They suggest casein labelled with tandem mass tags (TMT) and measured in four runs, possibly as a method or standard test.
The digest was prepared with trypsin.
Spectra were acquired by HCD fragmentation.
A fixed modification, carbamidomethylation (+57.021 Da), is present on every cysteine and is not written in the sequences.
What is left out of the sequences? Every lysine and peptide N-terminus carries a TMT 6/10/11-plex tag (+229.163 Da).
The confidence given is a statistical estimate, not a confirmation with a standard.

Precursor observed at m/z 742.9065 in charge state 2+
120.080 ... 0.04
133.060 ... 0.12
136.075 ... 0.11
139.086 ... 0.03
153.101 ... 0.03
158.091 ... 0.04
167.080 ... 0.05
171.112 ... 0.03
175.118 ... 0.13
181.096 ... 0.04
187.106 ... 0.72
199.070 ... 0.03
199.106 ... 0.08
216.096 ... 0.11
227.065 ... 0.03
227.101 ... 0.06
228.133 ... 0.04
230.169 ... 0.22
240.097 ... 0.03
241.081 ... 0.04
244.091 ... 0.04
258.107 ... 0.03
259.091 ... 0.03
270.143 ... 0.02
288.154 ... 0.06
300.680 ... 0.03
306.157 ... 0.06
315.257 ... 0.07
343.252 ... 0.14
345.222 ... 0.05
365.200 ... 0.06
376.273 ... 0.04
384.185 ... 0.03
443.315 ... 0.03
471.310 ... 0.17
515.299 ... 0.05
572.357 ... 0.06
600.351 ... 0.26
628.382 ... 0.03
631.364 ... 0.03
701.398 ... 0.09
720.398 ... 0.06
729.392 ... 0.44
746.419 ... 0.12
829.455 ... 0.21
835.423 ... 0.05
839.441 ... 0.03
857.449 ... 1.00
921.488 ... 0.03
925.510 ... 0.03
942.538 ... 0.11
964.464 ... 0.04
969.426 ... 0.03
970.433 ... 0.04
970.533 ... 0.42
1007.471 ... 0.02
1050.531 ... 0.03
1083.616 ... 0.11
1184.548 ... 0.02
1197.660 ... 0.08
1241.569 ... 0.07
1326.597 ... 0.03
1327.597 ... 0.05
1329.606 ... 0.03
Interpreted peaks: 187.106: y2 +PA | 288.154: y3 +T | 343.252: b1 +L | 471.310: b2 +Q | 600.351: b3 +E | 729.392: b4 +E | 857.449: b5 +Q | 970.533: b6 +L | 1083.616: b7 +L | 1197.660: b8 +N | 270.143: y3-H2O | 384.185: y4-H2O | 839.441: b5-H2O | 315.257: a1 | 443.315: a2 | 572.357: a3 | 701.398: a4 | 829.455: a5 | 942.538: a6 | 171.112: internal-TP-CO | 181.096: internal-TP-H2O | 199.106: internal-TP | 216.096: internal-NT | 228.133: internal-LN | 240.097: internal-QE-H2O | 241.081: internal-EE-H2O | 258.107: internal-QE | 259.091: internal-EE | 230.169: whole tag
Likeliest peptide: LQEEQLLNTPA
Match probability: 0.99
PTMs: only the fixed ones; Molecular formula: C62[13C]4H110N15[15N]O22; Precursor error: -6.8 ppm; Observed mass: 1483.798 Da; Residues the ladder does not order: P10-A11